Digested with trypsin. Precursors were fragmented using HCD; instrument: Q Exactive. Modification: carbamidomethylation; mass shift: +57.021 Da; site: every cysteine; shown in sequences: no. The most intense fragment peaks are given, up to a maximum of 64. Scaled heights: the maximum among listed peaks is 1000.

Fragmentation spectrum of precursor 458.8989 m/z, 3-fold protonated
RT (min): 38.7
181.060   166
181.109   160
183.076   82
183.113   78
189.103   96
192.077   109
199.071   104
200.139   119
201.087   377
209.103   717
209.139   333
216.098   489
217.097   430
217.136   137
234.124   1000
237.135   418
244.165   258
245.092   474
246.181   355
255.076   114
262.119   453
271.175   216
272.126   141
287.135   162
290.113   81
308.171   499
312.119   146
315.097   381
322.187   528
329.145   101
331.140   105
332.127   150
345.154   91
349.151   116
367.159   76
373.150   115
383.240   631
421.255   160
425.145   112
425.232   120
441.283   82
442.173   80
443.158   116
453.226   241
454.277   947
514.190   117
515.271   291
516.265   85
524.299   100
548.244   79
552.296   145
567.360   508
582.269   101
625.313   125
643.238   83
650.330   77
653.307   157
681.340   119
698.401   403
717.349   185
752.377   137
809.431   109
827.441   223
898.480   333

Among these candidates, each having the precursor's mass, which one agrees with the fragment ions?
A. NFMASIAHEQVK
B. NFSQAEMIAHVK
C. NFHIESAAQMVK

Choice B (NFSQAEMIAHVK).

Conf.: very high, 99%
Assignments: 234.124 is a2, 454.277 is y4, 209.103 is int AH, 383.240 is y3, 322.187 is int IAH, 567.360 is y5, 308.171 is int AHV, 216.098 is int SQ, 245.092 is b2-NH3, 262.119 is b2, 237.135 is int HV, 698.401 is y6, 201.087 is int AE, 246.181 is y2, 209.139 is int HV-CO, 898.480 is y8, 453.226 is precursor-NH3+++, 827.441 is y7, 287.135 is int SQA, 181.109 is int AH-CO, 421.255 is int IAHV, 332.127 is b3-NH3, 349.151 is b3, 809.431 is y7-H2O, 331.140 is b3-H2O, 329.145 is int QAE, 183.076 is int AE-H2O, 548.244 is b5